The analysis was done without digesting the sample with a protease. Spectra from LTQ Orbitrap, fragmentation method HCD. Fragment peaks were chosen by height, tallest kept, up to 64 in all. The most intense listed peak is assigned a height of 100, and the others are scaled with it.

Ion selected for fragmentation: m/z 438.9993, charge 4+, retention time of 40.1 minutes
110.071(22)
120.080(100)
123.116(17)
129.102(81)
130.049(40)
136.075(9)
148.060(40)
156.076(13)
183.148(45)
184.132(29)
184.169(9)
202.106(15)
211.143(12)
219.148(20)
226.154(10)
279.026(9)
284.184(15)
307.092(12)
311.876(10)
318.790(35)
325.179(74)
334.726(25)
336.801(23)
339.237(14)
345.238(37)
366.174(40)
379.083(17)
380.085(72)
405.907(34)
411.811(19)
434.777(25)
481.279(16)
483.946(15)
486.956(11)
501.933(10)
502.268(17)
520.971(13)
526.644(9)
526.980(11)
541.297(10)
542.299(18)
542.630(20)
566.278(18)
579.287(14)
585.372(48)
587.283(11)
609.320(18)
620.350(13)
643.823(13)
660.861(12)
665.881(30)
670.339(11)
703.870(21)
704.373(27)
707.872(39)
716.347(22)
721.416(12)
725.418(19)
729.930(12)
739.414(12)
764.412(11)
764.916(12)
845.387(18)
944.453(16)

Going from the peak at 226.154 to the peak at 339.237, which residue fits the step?
The residue mass of leucine or isoleucine (L/I) is 113.084, which matches the gap of 113.083.

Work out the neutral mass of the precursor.
Computed: 1751.968 Da. Method: (m/z − 1.00728) × 4.

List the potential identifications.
{"KPIKLTQVEHRAGFE": "confident"}

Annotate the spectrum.
  148.06 y1
  579.29 y5
  716.35 y6
  845.39 y7
  944.45 y8
  587.28 y10^2
  643.82 y11^2
  707.87 y12^2
  764.41 y13^2
  542.30 y14^3
  226.15 b2
  339.24 b3
  729.93 b13^2
  486.96 b13^3
  130.05 y1-18
  721.42 b13-17^2
  366.17 int VEH
  110.07 H immonium
  120.08 F immonium
  542.63 y14^3 M+1
  764.92 y13^2 M+1

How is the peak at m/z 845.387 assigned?
m/z 845.387 is identified as y7, representing the last 7 residues (EHRAGFE), charge 1+.